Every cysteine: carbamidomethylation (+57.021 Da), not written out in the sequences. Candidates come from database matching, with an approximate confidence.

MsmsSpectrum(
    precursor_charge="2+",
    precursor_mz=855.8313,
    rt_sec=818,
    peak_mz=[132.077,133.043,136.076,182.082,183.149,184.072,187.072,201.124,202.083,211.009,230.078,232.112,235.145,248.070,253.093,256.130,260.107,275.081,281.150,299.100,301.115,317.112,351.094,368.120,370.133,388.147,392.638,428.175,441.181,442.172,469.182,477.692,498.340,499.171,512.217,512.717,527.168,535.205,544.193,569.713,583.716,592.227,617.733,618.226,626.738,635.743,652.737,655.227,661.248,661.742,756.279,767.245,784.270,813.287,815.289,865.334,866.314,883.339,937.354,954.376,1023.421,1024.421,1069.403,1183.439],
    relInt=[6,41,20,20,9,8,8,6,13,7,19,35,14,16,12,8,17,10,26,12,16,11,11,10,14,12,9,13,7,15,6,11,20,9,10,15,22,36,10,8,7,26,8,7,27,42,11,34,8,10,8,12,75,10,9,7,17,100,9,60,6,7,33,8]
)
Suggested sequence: NCDHQEVADNSCVY
Confidence: firm, 99%
Other contenders: n/a
Modifications: only the fixed ones | Chemical formula: C67H99N21O28S2 | Precursor mass error: +4.1 ppm | Specificity: one end was not made by the enzyme
Interpreted peaks: 883.34: b7; 784.27: b6; 954.38: b8; 635.74: b11 2+; 133.04: imm. C(cam); 535.21: b9 2+; 232.11: internal-CV-CO; 655.23: b5; 1069.40: b9; 626.74: b11-H2O 2+; 281.15: y2; 592.23: b10 2+; 527.17: b4; 182.08: y1; 136.08: imm. Y; 230.08: internal-DN; 260.11: internal-CV; 866.31: b7-NH3; 301.12: internal-ADN; 248.07: internal-SC; 442.17: b7 2+; 202.08: internal-NS; 388.15: internal-ADNS; 299.10: internal-DNS-H2O; 767.25: b6-NH3; 253.09: internal-DH; 317.11: internal-DNS; 477.69: b8 2+; 275.08: b2; 499.17: a4; 937.35: b8-NH3; 187.07: internal-AD; 184.07: internal-NS-H2O; 1183.44: b10; 756.28: a6; 865.33: b7-H2O; 441.18: y3; 583.72: b10-NH3 2+; 469.18: b8-NH3 2+

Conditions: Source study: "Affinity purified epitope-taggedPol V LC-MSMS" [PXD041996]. The sample material stems from Arabidopsis thaliana. Digestion was done with trypsin. The measurements used Q Exactive as the mass spectrometer and HCD for fragmentation.